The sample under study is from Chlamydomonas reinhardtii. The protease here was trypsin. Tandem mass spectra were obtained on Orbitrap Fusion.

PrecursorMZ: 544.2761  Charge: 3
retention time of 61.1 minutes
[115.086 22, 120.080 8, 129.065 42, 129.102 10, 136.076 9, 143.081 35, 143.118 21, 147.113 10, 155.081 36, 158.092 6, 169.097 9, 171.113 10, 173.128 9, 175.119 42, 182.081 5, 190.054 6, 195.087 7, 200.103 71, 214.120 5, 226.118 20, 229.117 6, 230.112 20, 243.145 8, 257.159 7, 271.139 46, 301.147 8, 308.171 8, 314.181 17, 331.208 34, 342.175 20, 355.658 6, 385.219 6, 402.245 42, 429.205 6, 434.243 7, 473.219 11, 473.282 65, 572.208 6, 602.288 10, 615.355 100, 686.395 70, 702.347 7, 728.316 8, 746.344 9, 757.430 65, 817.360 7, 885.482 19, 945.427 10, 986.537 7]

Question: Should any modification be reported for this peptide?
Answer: None to report.

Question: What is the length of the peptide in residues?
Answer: Peptide length = 19 residues.

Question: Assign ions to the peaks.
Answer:
115.09 → int(AA-CO)
129.07 → b2
143.08 → int(AA)
158.09 → y1-NH3
175.12 → y1
200.10 → b3
214.12 → int(AAA)
230.11 → int(TQ)
243.15 → a4
257.16 → y2-NH3
271.14 → b4
301.15 → int(TQA)
314.18 → y3-NH3
331.21 → y3
342.18 → b5
385.22 → y4-NH3
402.25 → y4
429.21 → b6
473.28 → y5
615.36 → y7
686.40 → y8
728.32 → b9-H2O
757.43 → y9
885.48 → y10
945.43 → b11
986.54 → y11

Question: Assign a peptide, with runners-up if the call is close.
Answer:
  GAAAASSETQAAAAAAGVR (0.99)

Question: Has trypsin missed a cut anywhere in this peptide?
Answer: None were missed.

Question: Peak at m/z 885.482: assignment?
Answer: m/z 885.482 = y10; the last 10 residues (QAAAAAAGVR), charge 1+.

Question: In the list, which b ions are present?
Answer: b2, b3, b4, b5, b6 and b11.

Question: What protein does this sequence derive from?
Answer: Uncharacterized protein (CHLRE_12g554600v5, A0A2K3D5W9), residues 319 to 337.